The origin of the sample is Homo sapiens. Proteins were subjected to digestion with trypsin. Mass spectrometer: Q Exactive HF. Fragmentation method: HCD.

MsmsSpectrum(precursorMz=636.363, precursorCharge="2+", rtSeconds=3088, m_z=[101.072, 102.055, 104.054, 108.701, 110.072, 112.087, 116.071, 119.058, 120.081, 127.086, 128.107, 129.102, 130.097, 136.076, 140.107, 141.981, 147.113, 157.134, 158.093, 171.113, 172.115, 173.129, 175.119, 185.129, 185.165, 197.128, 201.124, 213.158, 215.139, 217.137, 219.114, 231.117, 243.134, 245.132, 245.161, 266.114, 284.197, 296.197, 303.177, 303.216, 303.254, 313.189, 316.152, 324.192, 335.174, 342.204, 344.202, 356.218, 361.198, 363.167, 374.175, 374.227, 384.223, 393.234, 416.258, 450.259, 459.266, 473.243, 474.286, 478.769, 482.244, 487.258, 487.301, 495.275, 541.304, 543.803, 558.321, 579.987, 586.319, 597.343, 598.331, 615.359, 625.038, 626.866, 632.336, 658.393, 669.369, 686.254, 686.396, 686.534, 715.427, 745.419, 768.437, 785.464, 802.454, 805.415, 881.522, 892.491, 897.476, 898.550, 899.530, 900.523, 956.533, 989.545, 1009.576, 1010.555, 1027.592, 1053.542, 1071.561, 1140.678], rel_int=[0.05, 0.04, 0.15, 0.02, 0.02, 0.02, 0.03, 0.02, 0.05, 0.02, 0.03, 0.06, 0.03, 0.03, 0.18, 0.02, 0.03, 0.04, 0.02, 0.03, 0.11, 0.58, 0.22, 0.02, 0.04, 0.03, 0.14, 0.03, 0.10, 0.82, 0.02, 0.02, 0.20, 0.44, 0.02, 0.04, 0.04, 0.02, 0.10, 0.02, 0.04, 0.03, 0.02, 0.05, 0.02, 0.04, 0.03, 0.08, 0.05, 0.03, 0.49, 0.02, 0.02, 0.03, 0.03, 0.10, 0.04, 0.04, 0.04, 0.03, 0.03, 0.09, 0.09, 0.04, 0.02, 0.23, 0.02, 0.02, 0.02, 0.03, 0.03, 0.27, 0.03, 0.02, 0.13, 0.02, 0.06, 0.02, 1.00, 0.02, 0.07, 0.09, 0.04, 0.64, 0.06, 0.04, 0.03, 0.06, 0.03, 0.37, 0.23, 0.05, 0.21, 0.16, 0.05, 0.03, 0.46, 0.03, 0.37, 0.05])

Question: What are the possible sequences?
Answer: MLELVAQK(+56.03)QR
P(correct): 0.90

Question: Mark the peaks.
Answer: imm Q = 101.07 | imm E = 102.06 | imm M = 104.05 | imm R-NH3 = 112.09 | y1-NH3 = 158.09 | int(VA) = 171.11 | y1 = 175.12 | int(LV-CO) = 185.17 | int(LV) = 213.16 | int(LE-CO) = 215.14 | a2 = 217.14 | int(LE) = 243.13 | b2 = 245.13 | int(LVA) = 284.20 | y2 = 303.18 | int(QK(+56.03)) = 313.19 | int(ELV-H2O) = 324.19 | int(ELV) = 342.20 | int(LEL) = 356.22 | b3 = 374.18 | int(AQK(+56.03)) = 384.22 | y6 2+ = 393.23 | a4 = 459.27 | b4 = 487.26 | y3 = 487.30 | y4-NH3 = 598.33 | y4 = 615.36 | y5-NH3 = 669.37 | y5 = 686.40 | y6-NH3 = 768.44 | y6 = 785.46 | y7-NH3 = 881.52 | y7 = 898.55 | y8-H2O = 1009.58 | y8-NH3 = 1010.56 | y8 = 1027.59 | y9 = 1140.68